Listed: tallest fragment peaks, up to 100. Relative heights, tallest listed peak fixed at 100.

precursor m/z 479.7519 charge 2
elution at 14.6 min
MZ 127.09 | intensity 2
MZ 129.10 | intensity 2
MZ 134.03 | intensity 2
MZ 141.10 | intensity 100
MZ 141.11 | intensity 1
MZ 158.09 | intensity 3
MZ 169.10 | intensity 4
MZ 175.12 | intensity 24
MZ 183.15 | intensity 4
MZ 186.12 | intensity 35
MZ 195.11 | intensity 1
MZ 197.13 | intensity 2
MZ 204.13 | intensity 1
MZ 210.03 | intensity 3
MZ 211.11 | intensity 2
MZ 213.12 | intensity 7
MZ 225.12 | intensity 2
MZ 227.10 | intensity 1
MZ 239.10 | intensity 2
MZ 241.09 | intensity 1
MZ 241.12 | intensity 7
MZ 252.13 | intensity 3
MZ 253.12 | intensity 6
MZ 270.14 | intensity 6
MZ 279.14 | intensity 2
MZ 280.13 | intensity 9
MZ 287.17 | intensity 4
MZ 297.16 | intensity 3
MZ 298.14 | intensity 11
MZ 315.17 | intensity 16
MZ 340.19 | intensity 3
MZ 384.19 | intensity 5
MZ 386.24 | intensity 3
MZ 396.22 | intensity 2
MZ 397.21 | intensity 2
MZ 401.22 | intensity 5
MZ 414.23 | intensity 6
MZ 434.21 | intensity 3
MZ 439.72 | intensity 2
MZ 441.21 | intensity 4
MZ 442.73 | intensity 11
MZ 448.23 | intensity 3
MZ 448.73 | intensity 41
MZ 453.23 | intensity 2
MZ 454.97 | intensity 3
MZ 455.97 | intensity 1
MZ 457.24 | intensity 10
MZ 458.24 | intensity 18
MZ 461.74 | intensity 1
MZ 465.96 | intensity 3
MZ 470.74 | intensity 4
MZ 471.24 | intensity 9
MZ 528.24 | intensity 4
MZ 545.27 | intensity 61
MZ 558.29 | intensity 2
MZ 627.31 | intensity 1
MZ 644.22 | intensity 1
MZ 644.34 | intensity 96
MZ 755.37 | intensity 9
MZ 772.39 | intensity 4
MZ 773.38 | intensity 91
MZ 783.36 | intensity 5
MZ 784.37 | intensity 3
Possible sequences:
1) K(+58.01)QVSGPER | favoured, 70%
Neutral mass: 957.489 Da
Marked peaks: 158.09: y1-NH3, 175.12: y1, 227.10: internal-PE, 287.17: a2, 297.16: b2-H2O, 298.14: b2-NH3, 315.17: b2, 384.19: y3-NH3, 386.24: a3, 396.22: b3-H2O, 397.21: b3-NH3, 401.22: y3, 414.23: b3, 441.21: y4-NH3, 458.24: y4, 470.74: parent-H2O²⁺, 471.24: parent-NH3²⁺, 528.24: y5-NH3, 545.27: y5, 558.29: b5, 627.31: y6-NH3, 644.34: y6, 755.37: y7-NH3, 772.39: y7

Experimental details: This sample is of Homo sapiens origin. Conditions of this sample: material: lens fiber cells; extract: urea-insoluble fraction; lens region: cortex. Digestion: trypsin. Tandem mass spectra were obtained on Q Exactive by means of HCD fragmentation.